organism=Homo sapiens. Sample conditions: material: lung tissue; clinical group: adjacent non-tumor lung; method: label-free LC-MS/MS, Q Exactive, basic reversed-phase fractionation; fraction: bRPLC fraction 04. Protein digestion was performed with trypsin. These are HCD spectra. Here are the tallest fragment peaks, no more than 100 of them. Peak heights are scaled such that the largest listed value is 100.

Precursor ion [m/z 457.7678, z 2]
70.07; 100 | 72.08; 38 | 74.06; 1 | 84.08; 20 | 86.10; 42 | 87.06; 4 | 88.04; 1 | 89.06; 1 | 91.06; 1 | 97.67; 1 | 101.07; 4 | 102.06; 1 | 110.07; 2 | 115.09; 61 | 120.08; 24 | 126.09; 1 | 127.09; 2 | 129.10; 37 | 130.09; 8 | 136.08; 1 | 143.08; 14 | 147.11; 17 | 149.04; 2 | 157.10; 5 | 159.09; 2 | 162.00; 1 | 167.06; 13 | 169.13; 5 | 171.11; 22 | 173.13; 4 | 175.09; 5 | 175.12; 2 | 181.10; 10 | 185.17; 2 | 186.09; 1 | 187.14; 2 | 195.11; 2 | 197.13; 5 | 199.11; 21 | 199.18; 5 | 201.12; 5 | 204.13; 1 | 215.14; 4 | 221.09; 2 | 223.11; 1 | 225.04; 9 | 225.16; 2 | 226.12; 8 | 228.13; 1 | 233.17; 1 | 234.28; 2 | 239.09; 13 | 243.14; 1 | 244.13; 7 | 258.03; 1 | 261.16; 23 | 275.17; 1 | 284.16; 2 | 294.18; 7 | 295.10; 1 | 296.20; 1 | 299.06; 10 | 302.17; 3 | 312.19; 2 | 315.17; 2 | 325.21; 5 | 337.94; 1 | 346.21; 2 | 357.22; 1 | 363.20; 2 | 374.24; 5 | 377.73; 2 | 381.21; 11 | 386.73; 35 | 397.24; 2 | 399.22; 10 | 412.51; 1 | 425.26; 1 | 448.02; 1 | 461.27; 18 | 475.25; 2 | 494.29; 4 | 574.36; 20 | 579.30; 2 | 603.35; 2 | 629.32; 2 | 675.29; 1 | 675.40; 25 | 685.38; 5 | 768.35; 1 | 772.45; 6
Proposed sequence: (+43.01)-VPTISINK
Certainty: near certain, 99%
Next best: none close
Calculated mass: 913.5233 Da; Bonds covered: 7 of 7
What each peak is:
70.07	imm P
115.09	a1
86.10	imm L/I
72.08	imm V
129.10	y1-H2O
386.73	y7²⁺
675.40	y6
261.16	y2
171.11	int. PT-CO
199.11	int. PT
84.08	imm K-NH3
574.36	y5
461.27	y4
147.11	y1
143.08	b1
399.22	int. PTIS
181.10	int. PT-H2O
130.09	y1-NH3
244.13	y2-NH3
294.18	int. PTI-H2O
201.12	int. IS
197.13	int. TI-H2O
374.24	y3
215.14	int. TI
87.06	imm N
173.13	int. IS-CO
302.17	int. TIS
312.19	int. PTI
187.14	int. TI-CO
315.17	int. SIN
377.73	y7-H2O²⁺
284.16	int. TIS-H2O
243.14	y2-H2O
357.22	y3-NH3
74.06	imm T
228.13	int. IN